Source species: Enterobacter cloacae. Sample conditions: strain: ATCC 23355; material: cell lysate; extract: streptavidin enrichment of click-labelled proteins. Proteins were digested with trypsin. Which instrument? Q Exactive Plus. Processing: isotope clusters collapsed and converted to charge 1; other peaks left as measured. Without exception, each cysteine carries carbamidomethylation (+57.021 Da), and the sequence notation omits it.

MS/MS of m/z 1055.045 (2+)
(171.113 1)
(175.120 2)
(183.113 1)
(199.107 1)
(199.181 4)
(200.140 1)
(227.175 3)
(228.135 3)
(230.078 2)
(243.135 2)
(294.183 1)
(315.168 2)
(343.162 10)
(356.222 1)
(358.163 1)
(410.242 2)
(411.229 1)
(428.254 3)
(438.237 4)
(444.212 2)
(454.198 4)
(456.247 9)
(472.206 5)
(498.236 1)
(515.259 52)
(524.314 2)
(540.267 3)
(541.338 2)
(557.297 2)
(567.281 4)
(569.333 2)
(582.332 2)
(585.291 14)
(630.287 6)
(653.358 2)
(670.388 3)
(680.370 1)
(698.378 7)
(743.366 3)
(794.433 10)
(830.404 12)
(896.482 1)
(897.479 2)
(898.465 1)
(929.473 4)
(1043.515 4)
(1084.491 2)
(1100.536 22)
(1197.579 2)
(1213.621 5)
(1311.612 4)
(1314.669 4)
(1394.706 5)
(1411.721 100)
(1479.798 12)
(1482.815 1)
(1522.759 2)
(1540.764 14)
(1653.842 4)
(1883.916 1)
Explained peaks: 175.120 -> y1, 515.259 -> y4, 630.287 -> y5, 743.366 -> y6, 830.404 -> y7, 929.473 -> y8, 1043.515 -> y9, 1100.536 -> y10, 1213.621 -> y11, 1314.669 -> y12, 1411.721 -> y13, 1540.764 -> y14, 1653.842 -> y15, 227.175 -> b2, 456.247 -> b5, 569.333 -> b6, 698.378 -> b7, 896.482 -> b9, 1479.798 -> b15, 498.236 -> y4-NH3, 1394.706 -> y13-NH3, 1522.759 -> y14-H2O, 438.237 -> b5-H2O, 680.370 -> b7-H2O, 199.181 -> a2, 428.254 -> a5, 541.338 -> a6, 171.113 -> internal LG, 199.107 -> internal PT, 228.135 -> internal LGG, 230.078 -> internal GGD, 243.135 -> internal LE, 343.162 -> internal LGGD, 358.163 -> internal DLE
Putative IDs:
  ILGGDLEPTLGNVSLDPNER (prob. 99%)
Chemical formula: C90H149N25O33 | Theoretical neutral mass: 2108.0750 Da | Matched intensity: 80% | Bonds covered: 14 of 19 | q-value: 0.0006 | Observed mass: 2108.075 Da | Order taken from the database: G3-D5, P17-E19